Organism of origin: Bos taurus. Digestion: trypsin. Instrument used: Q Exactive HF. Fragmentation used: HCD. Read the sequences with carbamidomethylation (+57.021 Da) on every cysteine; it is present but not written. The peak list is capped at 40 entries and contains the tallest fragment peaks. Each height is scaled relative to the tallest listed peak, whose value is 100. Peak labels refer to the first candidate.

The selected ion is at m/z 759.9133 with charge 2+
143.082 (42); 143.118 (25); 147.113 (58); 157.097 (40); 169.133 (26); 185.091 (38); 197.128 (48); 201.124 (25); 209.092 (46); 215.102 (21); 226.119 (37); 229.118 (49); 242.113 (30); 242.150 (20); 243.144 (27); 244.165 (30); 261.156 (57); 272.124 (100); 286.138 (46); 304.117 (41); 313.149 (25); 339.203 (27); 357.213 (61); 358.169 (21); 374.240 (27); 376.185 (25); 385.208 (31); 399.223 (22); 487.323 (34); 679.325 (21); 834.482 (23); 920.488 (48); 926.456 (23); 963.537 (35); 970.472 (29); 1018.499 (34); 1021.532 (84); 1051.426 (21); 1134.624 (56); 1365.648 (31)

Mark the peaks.
* 147.113 = y1
* 215.102 = b2
* 243.144 = y2-H2O
* 261.156 = y2
* 272.124 = b3
* 286.138 = DGL internal
* 357.213 = y3-NH3
* 374.240 = y3
* 385.208 = b4
* 399.223 = DGLL internal
* 487.323 = y4
* 920.488 = y8
* 1021.532 = y9
* 1134.624 = y10

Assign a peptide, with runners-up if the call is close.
{"VDGLLTCSSVLINK": 0.99}

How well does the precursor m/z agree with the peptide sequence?
Calc. m/z 759.9134, error -0.2 ppm.

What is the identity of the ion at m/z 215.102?
The m/z 215.102 peak is b2, meaning the first 2 residues (VD), charge 1+.

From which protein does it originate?
N(G),N(G)-dimethylarginine dimethylaminohydrolase 1 (DDAH1, P56965), residues 268 to 281.

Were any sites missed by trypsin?
None.